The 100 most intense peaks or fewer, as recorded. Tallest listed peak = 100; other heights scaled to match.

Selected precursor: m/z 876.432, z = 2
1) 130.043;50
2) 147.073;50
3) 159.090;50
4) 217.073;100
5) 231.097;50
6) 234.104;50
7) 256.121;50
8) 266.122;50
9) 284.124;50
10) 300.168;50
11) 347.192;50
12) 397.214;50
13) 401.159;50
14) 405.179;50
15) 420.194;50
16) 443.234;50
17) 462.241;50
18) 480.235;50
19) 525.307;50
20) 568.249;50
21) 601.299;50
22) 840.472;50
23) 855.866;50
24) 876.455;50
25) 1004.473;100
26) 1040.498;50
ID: ETAIWFPEGITSWSQ (80%)
Precursor neutral mass: 1750.849 Da
Peaks accounted for:
| m/z | ion |
|---|---|
| 159.09 | Imm-W |
| 231.10 | b2 |
| 284.12 | b3-H2O |
| 397.21 | b4-H2O |
| 420.19 | y3 |
| 601.30 | b5 |
| 1004.47 | y9 |

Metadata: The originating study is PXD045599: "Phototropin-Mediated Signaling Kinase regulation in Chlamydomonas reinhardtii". The sample material stems from Chlamydomonas reinhardtii. The digest was prepared with trypsin. Data were collected on TripleTOF 5600.